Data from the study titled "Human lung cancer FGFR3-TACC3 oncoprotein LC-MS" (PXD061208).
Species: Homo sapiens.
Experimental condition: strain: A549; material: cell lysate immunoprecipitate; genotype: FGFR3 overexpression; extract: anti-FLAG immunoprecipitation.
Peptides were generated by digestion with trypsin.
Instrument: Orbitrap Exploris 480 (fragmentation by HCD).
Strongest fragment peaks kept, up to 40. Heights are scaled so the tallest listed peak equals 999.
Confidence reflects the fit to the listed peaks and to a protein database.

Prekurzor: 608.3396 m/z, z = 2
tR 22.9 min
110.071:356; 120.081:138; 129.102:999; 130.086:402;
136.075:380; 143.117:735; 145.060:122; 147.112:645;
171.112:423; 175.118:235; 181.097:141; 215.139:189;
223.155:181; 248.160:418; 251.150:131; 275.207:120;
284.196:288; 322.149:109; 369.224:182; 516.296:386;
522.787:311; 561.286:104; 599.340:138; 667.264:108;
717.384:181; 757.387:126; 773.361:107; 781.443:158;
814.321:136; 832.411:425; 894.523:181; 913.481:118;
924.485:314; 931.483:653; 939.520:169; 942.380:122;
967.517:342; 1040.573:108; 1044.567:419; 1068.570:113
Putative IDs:
1. SPHIETYLKK (0.90)
Modified residues: none
Formula: C56H90N14O16
Mass error: -1.0 ppm
Matched intensity: 34%
Protein match: Nucleolar GTP-binding protein 2 (GNL2, Q13823)
Residues: 234-243
Organism: Homo sapiens
Ion assignments:
* 110.07 = H immonium
* 129.10 = y1-H2O
* 130.09 = y1-NH3
* 136.08 = Y immonium
* 147.11 = y1
* 275.21 = y2
* 322.15 = b3
* 516.30 = y8 2+
* 781.44 = y6
* 894.52 = y7
Probable second peptide in the scan: GLLVDRPSETK, charge 2, m/z 607.84; its peaks: b2 171.11, y2 248.16, b3 284.20, y5 561.29, y6 717.38, y7 832.41, y8 931.48, b9 967.52, y9 1044.57, b10 1068.57